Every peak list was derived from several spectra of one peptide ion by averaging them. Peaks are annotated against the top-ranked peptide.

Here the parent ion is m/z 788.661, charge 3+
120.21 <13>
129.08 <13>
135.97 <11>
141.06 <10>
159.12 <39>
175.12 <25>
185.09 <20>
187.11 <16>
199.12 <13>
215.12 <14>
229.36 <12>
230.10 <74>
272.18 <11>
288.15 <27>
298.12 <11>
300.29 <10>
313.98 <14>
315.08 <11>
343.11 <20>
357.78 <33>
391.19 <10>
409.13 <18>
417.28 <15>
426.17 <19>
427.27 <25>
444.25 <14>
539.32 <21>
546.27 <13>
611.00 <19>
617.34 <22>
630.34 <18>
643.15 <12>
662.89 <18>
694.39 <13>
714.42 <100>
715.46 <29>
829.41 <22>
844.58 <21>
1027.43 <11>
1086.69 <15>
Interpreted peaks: 175.12 is y1, 288.15 is y2, 417.28 is y3, 546.27 is y4, 617.34 is y5, 714.42 is y6, 357.78 is y6^2, 829.41 is y7, 230.10 is b2, 343.11 is b3, 444.25 is b4, 844.58 is b7, 426.17 is b4-H2O, 427.27 is b4-NH3, 539.32 is b5-H2O, 1086.69 is b18-H2O^2, 159.12 is W immonium, 715.46 is y6 iso1
Proposed sequence: DNLTLWTS[Phospho]DIS[Phospho]EDPAEEIR
Confidence in the match: more likely than not
Alternative assignments: DNLTLWT[Phospho]SDIS[Phospho]EDPAEEIR [less likely]; DNLTLWT[Phospho]S[Phospho]DISEDPAEEIR [less likely]

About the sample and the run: Organism of origin: Zea mays. Ion dissociation was performed by HCD. Expect fragment mass errors of up to 0.5 m/z.